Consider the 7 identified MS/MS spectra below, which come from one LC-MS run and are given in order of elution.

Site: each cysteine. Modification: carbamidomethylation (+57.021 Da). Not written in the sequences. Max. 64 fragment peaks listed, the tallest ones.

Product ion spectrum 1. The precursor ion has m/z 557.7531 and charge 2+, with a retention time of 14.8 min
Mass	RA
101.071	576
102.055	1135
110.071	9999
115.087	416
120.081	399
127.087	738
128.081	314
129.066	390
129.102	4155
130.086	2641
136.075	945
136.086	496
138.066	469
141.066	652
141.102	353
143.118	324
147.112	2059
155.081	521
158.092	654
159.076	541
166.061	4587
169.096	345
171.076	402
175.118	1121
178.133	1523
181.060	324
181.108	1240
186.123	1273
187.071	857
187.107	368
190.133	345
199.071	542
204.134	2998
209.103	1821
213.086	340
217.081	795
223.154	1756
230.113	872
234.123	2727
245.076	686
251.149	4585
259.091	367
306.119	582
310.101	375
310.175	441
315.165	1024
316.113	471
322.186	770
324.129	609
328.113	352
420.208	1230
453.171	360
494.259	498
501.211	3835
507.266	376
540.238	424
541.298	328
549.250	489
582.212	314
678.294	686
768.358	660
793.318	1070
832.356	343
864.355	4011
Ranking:
#1 IHADEESEGK, almost certain, 99%
Modified residues: none; Precursor error: -2.0 ppm; Intensity explained: 68%; Cleavages seen: 8 of 9
Peaks accounted for:
| m/z | ion |
|---|---|
| 147.112 | y1 +K |
| 204.134 | y2 +G |
| 420.208 | y4 +SE |
| 549.250 | y5 +E |
| 678.294 | y6 +E |
| 793.318 | y7 +D |
| 864.355 | y8 +A |
| 501.211 | y9++ +H |
| 251.149 | b2 +IH |
| 322.186 | b3 +A |
| 129.102 | y1-H2O |
| 130.086 | y1-NH3 |
| 186.123 | y2-H2O |
| 187.107 | y2-NH3 |
| 315.165 | y3-H2O |
| 223.154 | a2 |
| 159.076 | int AD-CO |
| 181.108 | int HA-CO |
| 187.071 | int AD |
| 199.071 | int ES-H2O |
| 209.103 | int HA |
| 217.081 | int ES |
| 245.076 | int DE |
| 259.091 | int EE |
| 316.113 | int ADE |
| 324.129 | int HAD |
| 453.171 | int HADE |
| 102.055 | imm(E) |
| 110.071 | imm(H) |

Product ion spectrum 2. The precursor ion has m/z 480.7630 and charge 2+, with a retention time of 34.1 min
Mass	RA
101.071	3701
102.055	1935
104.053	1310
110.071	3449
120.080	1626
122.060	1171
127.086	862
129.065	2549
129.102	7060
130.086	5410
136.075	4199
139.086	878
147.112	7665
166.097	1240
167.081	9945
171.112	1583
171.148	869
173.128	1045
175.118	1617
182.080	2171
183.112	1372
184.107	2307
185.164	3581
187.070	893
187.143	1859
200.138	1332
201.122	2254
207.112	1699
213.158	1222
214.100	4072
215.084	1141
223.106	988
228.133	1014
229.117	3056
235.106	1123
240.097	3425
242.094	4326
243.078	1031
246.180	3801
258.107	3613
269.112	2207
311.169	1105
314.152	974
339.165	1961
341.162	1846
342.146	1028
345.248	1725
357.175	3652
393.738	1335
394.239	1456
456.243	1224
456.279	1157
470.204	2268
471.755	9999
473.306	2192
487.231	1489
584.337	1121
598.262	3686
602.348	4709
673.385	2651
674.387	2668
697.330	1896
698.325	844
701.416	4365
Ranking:
#1 QMVEQVVK, almost certain, 99%
Modified residues: none; Precursor error: +0.5 ppm; Intensity explained: 49%; Cleavages seen: 6 of 7
Peaks accounted for:
| m/z | ion |
|---|---|
| 147.112 | y1 +K |
| 246.180 | y2 +V |
| 345.248 | y3 +V |
| 473.306 | y4 +Q |
| 602.348 | y5 +E |
| 701.416 | y6 +V |
| 129.102 | y1-H2O |
| 130.086 | y1-NH3 |
| 456.279 | y4-NH3 |
| 584.337 | y5-H2O |
| 242.094 | b2-H2O |
| 243.078 | b2-NH3 |
| 341.162 | b3-H2O |
| 342.146 | b3-NH3 |
| 470.204 | b4-H2O |
| 598.262 | b5-H2O |
| 697.330 | b6-H2O |
| 101.071 | a1 |
| 471.755 | p-H2O++ |
| 339.165 | int VEQ-H2O |
| 357.175 | int VEQ |
| 456.243 | int VEQV |
| 102.055 | imm(E) |
| 104.053 | imm(M) |

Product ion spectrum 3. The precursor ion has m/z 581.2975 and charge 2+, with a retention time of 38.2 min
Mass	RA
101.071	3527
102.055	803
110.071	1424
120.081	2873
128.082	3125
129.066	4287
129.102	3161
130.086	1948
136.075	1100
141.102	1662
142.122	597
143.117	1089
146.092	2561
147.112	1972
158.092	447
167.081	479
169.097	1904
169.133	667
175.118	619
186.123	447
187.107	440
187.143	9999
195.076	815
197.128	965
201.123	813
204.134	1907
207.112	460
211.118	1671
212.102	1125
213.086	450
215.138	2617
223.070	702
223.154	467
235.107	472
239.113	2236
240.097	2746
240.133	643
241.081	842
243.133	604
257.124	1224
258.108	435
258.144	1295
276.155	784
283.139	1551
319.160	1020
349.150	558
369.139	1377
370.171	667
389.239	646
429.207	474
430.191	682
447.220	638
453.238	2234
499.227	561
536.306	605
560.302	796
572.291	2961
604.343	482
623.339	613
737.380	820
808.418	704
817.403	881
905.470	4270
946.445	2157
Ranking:
#1 QQPANSFLEK, almost certain, 99%
Modified residues: none; Precursor error: -1.8 ppm; Intensity explained: 41%; Cleavages seen: 8 of 9
Peaks accounted for:
| m/z | ion |
|---|---|
| 147.112 | y1 +K |
| 276.155 | y2 +E |
| 389.239 | y3 +L |
| 536.306 | y4 +F |
| 623.339 | y5 +S |
| 737.380 | y6 +N |
| 808.418 | y7 +A |
| 905.470 | y8 +P |
| 453.238 | y8++ |
| 257.124 | b2 +QQ |
| 129.102 | y1-H2O |
| 130.086 | y1-NH3 |
| 258.144 | y2-H2O |
| 239.113 | b2-H2O |
| 240.097 | b2-NH3 |
| 101.071 | a1 |
| 572.291 | p-H2O++ |
| 283.139 | int PAN |
| 349.150 | int NSF |
| 370.171 | int PANS |
| 102.055 | imm(E) |
| 120.081 | imm(F) |

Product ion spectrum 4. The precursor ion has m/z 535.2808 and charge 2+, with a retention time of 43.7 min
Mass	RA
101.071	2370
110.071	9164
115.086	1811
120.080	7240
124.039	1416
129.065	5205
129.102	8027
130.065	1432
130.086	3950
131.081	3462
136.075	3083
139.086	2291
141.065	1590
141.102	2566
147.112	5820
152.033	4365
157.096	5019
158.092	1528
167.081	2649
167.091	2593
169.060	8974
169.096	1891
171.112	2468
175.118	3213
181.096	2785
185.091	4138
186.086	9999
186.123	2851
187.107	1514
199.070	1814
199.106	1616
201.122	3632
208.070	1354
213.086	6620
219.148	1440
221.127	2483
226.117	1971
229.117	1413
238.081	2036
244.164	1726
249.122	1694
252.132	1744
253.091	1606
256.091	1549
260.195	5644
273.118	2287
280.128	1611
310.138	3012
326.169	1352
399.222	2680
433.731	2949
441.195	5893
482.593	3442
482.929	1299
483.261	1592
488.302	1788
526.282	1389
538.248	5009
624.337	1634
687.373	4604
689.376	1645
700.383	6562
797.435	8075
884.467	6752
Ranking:
#1 GQSPPDIDLK, almost certain, 99%
Modified residues: none; Precursor error: +1.8 ppm; Intensity explained: 44%; Cleavages seen: 6 of 9
Peaks accounted for:
| m/z | ion |
|---|---|
| 147.112 | y1 +K |
| 260.195 | y2 +L |
| 488.302 | y4 +ID |
| 700.383 | y6 +PD |
| 797.435 | y7 +P |
| 399.222 | y7++ |
| 884.467 | y8 +S |
| 186.086 | b2 +GQ |
| 273.118 | b3 +S |
| 129.102 | y1-H2O |
| 130.086 | y1-NH3 |
| 433.731 | y8-H2O++ |
| 169.060 | b2-NH3 |
| 256.091 | b3-NH3 |
| 158.092 | a2 |
| 310.138 | int PPD |
| 326.169 | int PDI |
| 441.195 | int PDID |
| 538.248 | int PPDID |
| 101.071 | imm(Q) |

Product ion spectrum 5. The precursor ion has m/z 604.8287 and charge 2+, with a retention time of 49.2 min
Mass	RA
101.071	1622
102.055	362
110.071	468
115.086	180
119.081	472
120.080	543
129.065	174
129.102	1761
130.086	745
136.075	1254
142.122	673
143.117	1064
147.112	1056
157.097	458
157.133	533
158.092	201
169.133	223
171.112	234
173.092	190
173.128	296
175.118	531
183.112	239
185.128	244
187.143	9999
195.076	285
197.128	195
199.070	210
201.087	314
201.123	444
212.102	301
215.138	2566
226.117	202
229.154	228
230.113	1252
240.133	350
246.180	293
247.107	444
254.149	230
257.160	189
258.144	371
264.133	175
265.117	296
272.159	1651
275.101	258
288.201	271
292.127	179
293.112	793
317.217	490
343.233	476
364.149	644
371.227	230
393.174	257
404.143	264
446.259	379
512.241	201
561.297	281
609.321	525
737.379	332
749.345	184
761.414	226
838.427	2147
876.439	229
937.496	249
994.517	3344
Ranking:
#1 TLGVTQYEAVK, almost certain, 99%
Modified residues: none; Precursor error: -1.7 ppm; Intensity explained: 84%; Cleavages seen: 9 of 10
Peaks accounted for:
| m/z | ion |
|---|---|
| 147.112 | y1 +K |
| 246.180 | y2 +V |
| 317.217 | y3 +A |
| 446.259 | y4 +E |
| 609.321 | y5 +Y |
| 737.379 | y6 +Q |
| 838.427 | y7 +T |
| 937.496 | y8 +V |
| 994.517 | y9 +G |
| 215.138 | b2 +TL |
| 272.159 | b3 +G |
| 371.227 | b4 +V |
| 129.102 | y1-H2O |
| 130.086 | y1-NH3 |
| 229.154 | y2-NH3 |
| 197.128 | b2-H2O |
| 254.149 | b3-H2O |
| 187.143 | a2 |
| 343.233 | a4 |
| 143.117 | int LG-CO |
| 157.097 | int GV |
| 171.112 | int LG |
| 173.092 | int EA-CO |
| 173.128 | int VT-CO |
| 183.112 | int VT-H2O |
| 201.087 | int EA |
| 201.123 | int VT |
| 212.102 | int TQ-H2O |
| 230.113 | int TQ |
| 240.133 | int GVT-H2O |
| 258.144 | int GVT |
| 264.133 | int QY-CO |
| 265.117 | int YE-CO |
| 275.101 | int YE-H2O |
| 292.127 | int QY |
| 293.112 | int YE |
| 364.149 | int YEA |
| 393.174 | int TQY |
| 101.071 | imm(Q) |
| 102.055 | imm(E) |
| 136.075 | imm(Y) |

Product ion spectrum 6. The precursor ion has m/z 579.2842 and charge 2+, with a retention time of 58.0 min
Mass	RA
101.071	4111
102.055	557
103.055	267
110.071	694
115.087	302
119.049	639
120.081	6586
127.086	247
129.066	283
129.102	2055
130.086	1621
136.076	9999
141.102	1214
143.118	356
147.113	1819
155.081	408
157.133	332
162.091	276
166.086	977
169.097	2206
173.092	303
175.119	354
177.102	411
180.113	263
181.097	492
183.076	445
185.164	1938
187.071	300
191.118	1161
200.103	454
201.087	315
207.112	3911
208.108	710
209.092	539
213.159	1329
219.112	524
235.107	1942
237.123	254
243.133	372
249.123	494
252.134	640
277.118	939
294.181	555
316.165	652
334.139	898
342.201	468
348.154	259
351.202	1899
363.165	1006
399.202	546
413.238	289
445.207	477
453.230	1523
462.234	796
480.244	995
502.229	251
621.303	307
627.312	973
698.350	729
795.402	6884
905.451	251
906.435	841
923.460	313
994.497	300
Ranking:
#1 YAQPAFEGFK, almost certain, 99%
Modified residues: none; Precursor error: -1.3 ppm; Intensity explained: 80%; Cleavages seen: 9 of 9
Peaks accounted for:
| m/z | ion |
|---|---|
| 147.113 | y1 +K |
| 294.181 | y2 +F |
| 351.202 | y3 +G |
| 480.244 | y4 +E |
| 627.312 | y5 +F |
| 698.350 | y6 +A |
| 795.402 | y7 +P |
| 923.460 | y8 +Q |
| 462.234 | y8++ |
| 994.497 | y9 +A |
| 235.107 | b2 +YA |
| 363.165 | b3 +Q |
| 129.102 | y1-H2O |
| 130.086 | y1-NH3 |
| 905.451 | y8-H2O |
| 906.435 | y8-NH3 |
| 453.230 | y8-H2O++ |
| 207.112 | a2 |
| 141.102 | int PA-CO |
| 169.097 | int PA |
| 187.071 | int EG |
| 191.118 | int AF-CO |
| 200.103 | int AQ |
| 219.112 | int AF |
| 249.123 | int FE-CO |
| 277.118 | int FE |
| 316.165 | int PAF |
| 334.139 | int FEG |
| 348.154 | int AFE |
| 445.207 | int PAFE |
| 502.229 | int PAFEG |
| 101.071 | imm(Q) |
| 102.055 | imm(E) |
| 120.081 | imm(F) |
| 136.076 | imm(Y) |

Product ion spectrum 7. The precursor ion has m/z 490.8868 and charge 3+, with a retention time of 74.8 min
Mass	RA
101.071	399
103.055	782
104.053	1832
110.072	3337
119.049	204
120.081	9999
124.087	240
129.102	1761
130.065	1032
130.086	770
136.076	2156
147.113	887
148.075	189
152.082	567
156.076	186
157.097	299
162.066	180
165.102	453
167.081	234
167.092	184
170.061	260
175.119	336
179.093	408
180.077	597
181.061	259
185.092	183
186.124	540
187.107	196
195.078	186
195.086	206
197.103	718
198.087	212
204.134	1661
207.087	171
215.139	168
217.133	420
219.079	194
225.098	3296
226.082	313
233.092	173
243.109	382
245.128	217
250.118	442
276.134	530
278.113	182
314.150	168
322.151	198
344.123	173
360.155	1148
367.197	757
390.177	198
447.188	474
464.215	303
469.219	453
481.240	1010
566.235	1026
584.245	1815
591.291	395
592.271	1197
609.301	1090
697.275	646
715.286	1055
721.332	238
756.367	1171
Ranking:
#1 HSPFDMFQNYGK, almost certain, 99%
Modified residues: none; Precursor error: -0.8 ppm; Intensity explained: 84%; Cleavages seen: 10 of 11
Peaks accounted for:
| m/z | ion |
|---|---|
| 147.113 | y1 +K |
| 204.134 | y2 +G |
| 367.197 | y3 +Y |
| 481.240 | y4 +N |
| 609.301 | y5 +Q |
| 756.367 | y6 +F |
| 225.098 | b2 +HS |
| 322.151 | b3 +P |
| 469.219 | b4 +F |
| 584.245 | b5 +D |
| 715.286 | b6 +M |
| 129.102 | y1-H2O |
| 130.086 | y1-NH3 |
| 186.124 | y2-H2O |
| 187.107 | y2-NH3 |
| 464.215 | y4-NH3 |
| 592.271 | y5-NH3 |
| 207.087 | b2-H2O |
| 566.235 | b5-H2O |
| 697.275 | b6-H2O |
| 197.103 | a2 |
| 157.097 | int SP-CO |
| 167.081 | int SP-H2O |
| 185.092 | int SP |
| 217.133 | int PF-CO |
| 243.109 | int QN |
| 245.128 | int PF |
| 250.118 | int NY-CO |
| 276.134 | int FQ |
| 278.113 | int NY |
| 360.155 | int PFD |
| 390.177 | int FQN |
| 447.188 | int SPFD |
| 101.071 | imm(Q) |
| 104.053 | imm(M) |
| 110.072 | imm(H) |
| 120.081 | imm(F) |
| 136.076 | imm(Y) |

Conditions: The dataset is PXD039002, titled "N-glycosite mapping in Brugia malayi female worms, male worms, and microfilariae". The material is from Brugia malayi. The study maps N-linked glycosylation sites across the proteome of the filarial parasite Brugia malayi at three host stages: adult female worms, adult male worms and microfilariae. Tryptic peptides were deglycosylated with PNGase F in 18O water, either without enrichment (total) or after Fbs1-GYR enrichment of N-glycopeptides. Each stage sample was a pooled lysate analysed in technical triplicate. Conditions of this sample: material: microfilariae; time: microfilariae; treatment: PNGase F deglycosylation in 18O water; extract: total tryptic peptides (no enrichment). The sample was digested using trypsin. Instrument used: Q Exactive. Fragmentation used: HCD.